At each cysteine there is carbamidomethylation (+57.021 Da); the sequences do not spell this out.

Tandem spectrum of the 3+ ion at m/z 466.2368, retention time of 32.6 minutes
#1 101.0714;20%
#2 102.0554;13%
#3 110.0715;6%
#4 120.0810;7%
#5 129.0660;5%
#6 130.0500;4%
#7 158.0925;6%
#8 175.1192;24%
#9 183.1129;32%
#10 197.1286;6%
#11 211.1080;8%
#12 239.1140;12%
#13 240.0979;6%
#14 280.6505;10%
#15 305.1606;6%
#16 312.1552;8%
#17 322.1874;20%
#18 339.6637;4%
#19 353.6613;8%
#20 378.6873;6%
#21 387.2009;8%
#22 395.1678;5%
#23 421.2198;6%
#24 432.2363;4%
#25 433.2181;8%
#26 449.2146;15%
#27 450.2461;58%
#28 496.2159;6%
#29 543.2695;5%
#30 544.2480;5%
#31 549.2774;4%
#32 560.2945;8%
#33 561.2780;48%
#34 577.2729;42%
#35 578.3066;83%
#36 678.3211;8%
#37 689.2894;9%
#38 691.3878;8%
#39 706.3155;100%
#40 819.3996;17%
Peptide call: (pyro)-QVTHQEIQQFR
Confidence: almost certain
Also possible: none in contention
Modifications: cyclisation to pyroglutamate on the N-terminus
Chemical formula: C61H93N19O19
Theoretical neutral mass: 1395.6895 Da
Error: -0.7 ppm
Share of listed intensity explained: 91%
From protein: Slr0848 protein (slr0848, Q55436)
Position in protein: 170-180
Precursor neutral mass: 1395.689 Da
Peaks accounted for:
#1 101.0714;20% "imm Q"
#2 102.0554;13% "imm E"
#3 110.0715;6% "imm H"
#4 120.0810;7% "imm F"
#5 129.0660;5% "unknown"
#6 130.0500;4% "unknown"
#7 158.0925;6% "y1-NH3+"
#8 175.1192;24% "y1+"
#9 183.1129;32% "a2+"
#10 197.1286;6% "unknown"
#11 211.1080;8% "b2+"
#12 239.1140;12% "TH internal"
#13 240.0979;6% "unknown"
#14 280.6505;10% "unknown"
#15 305.1606;6% "y2-NH3+"
#16 312.1552;8% "b3+"
#17 322.1874;20% "y2+"
#18 339.6637;4% "unknown"
#19 353.6613;8% "b6++"
#20 378.6873;6% "unknown"
#21 387.2009;8% "unknown"
#22 395.1678;5% "HQE internal"
#23 421.2198;6% "a4+"
#24 432.2363;4% "y3-H2O+"
#25 433.2181;8% "y3-NH3+"
#26 449.2146;15% "b4+"
#27 450.2461;58% "y3+"
#28 496.2159;6% "THQE internal"
#29 543.2695;5% "unknown"
#30 544.2480;5% "unknown"
#31 549.2774;4% "a5+"
#32 560.2945;8% "y4-H2O+"
#33 561.2780;48% "y4-NH3+"
#34 577.2729;42% "b5+"
#35 578.3066;83% "y4+"
#36 678.3211;8% "a6+"
#37 689.2894;9% "b6-NH3+"
#38 691.3878;8% "y5+"
#39 706.3155;100% "b6+"
#40 819.3996;17% "b7+"

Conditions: The sample was taken from Synechocystis sp. PCC 6803 substr. GT-I. Experimental condition: strain: PCC 6803 substrain GT-I; material: cells; medium: BG-11; setting: turbidostat photobioreactor, artificial day-night light regime, 7% CO2. Digestion enzyme: trypsin. How were the spectra acquired? On Q Exactive HF, using HCD.